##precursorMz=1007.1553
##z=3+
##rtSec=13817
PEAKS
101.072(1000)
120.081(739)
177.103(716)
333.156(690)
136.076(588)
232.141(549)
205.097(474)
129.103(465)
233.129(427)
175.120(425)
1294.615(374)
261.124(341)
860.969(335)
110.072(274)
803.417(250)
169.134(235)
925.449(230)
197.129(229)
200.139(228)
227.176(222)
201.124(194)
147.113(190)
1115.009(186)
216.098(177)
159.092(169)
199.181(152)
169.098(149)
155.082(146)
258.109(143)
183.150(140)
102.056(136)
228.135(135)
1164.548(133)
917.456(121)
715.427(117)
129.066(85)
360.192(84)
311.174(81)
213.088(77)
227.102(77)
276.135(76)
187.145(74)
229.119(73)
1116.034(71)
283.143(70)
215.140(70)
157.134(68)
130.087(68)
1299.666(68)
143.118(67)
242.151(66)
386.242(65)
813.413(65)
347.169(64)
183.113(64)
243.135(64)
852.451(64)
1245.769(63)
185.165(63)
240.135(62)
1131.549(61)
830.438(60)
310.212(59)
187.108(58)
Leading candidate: GFQVPYVTYDEDYQELIEDIVRDGR (confidence 0.90)
PTMs: none
Molecular formula: C135H199N33O46
Calculated monoisotopic mass: 3018.4247 Da
Intensity explained: 72%
Cleavages seen: 12 of 24
Protein's organism: Homo sapiens
Residues whose order the peaks leave open: G1-F2, P5-Y6, T8-D10, E11-D12, Y13-E18, I20-R22
Annotated peaks:
101.072: Imm-Q
102.056: Imm-E
120.081: Imm-F
136.076: Imm-Y
169.134: int VP-CO
175.120: y1
177.103: a2
183.113: int VT-H2O
197.129: int VP
199.181: int LI-CO
200.139: int QV-CO
201.124: int VT
205.097: b2
227.176: int LI
228.135: int QV
229.119: int DI
232.141: y2
233.129: int PY-CO
243.135: y4-H2O++
258.109: int QE
261.124: int PY
276.135: int FQ
333.156: b3
347.169: y3
360.192: int VPY
715.427: y6
803.417: y13++
813.413: y7-NH3
830.438: y7
925.449: y15++
1115.009: y18++
1164.548: y19++
1294.615: y21++

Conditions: Organism: Homo sapiens. Cultured ZR-75-1 cells fractionated into cytoplasmic fraction, proteins digested with trypsin, label-free LC-MS/MS on a Q Exactive; duplicate injections per sample. Recorded for this sample: strain: ZR-75-1; material: cultured breast cancer cells; health: breast carcinoma cell line; method: label-free LC-MS/MS, Q Exactive. Proteolysis: trypsin. Fragmentation used: HCD.